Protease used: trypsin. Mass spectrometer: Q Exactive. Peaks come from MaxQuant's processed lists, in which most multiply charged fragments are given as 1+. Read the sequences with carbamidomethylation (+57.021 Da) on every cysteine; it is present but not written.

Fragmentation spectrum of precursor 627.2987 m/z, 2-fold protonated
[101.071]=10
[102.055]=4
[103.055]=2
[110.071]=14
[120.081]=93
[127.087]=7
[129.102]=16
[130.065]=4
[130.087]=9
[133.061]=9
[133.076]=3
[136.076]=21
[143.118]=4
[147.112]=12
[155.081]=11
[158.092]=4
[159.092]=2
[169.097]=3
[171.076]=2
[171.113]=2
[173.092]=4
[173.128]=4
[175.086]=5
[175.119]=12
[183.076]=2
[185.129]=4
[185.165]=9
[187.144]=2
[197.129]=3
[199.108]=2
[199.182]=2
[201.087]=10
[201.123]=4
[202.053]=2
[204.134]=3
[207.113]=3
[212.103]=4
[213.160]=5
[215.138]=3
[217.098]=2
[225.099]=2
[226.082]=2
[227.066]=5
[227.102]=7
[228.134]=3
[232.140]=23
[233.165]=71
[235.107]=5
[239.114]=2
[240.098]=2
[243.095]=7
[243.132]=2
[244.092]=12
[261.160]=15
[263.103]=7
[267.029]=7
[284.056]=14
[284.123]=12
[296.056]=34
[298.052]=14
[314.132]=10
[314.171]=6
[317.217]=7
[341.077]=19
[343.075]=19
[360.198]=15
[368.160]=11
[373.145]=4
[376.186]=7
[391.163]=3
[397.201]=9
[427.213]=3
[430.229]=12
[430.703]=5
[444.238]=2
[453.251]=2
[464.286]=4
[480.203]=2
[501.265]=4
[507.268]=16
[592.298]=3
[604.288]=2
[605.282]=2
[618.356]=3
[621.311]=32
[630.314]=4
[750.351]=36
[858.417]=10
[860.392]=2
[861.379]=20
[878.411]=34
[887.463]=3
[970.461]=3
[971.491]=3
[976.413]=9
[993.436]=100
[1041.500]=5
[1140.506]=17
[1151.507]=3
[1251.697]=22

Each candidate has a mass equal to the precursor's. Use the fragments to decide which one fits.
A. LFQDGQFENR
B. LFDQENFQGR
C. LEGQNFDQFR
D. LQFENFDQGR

LFDQENFQGR (B).

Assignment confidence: 0.99
Fragment annotation: {"993.436": "y8", "120.081": "immonium F", "233.165": "a2", "750.351": "y6", "878.411": "y7", "621.311": "y5", "232.140": "y2", "861.379": "y7-17", "1140.506": "y9", "507.268": "y4", "261.160": "b2", "360.198": "y3", "175.119": "y1", "244.092": "internal DQ", "101.071": "immonium Q", "976.413": "y8-17", "376.186": "b3", "263.103": "internal FD", "430.703": "y7-18^2+", "235.107": "internal FD-28", "102.055": "immonium E", "158.092": "y1-17", "391.163": "internal FDQ", "860.392": "y7-18", "604.288": "y5-17"}